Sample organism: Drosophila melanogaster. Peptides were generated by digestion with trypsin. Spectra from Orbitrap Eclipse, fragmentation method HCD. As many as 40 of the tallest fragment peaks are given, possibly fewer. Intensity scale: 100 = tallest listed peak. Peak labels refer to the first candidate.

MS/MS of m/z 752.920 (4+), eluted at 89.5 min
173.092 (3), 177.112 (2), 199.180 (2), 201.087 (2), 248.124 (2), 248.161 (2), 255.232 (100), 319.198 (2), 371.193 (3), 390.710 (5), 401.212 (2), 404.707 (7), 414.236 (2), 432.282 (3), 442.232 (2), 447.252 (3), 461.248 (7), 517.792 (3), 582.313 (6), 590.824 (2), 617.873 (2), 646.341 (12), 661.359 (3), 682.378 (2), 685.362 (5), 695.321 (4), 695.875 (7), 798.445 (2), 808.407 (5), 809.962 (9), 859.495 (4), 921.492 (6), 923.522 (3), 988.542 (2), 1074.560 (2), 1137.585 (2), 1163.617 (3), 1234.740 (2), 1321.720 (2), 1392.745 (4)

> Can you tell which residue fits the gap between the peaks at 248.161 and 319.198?
The difference is 71.037, which corresponds to alanine (A), residue mass 71.037.

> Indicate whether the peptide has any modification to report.
No, nothing to report.

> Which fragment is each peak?
248.161 [y2] | 319.198 [y3] | 432.282 [y4] | 1137.585 [y10] | 1321.720 [y12] | 661.359 [y12^2] | 1392.745 [y13] | 809.962 [y15^2] | 859.495 [y16^2] | 923.522 [y17^2] | 695.321 [b6] | 808.407 [b7] | 404.707 [b7^2] | 921.492 [b8] | 461.248 [b8^2] | 517.792 [b9^2] | 1163.617 [b10] | 582.313 [b10^2] | 646.341 [b11^2] | 695.875 [b12^2] | 371.193 [internal LEQ]

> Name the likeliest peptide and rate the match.
TGNERHLILEQVIIAALDTARFDIATK (prob. 0.99)

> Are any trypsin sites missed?
Yes, 2; the enzyme did not cut after R5 and R21.

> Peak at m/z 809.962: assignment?
Ion: y15^2. m/z: 809.962. Corresponds to the last 15 residues (IIAALDTARFDIATK), charge 2+.

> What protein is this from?
ER membrane protein complex subunit 2 (EMC2A, Q8SZM8), residues 46 to 72 (other genes whose proteins hold it: 1).

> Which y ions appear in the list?
y2, y3, y4, y10, y12, y13, y15, y16 and y17.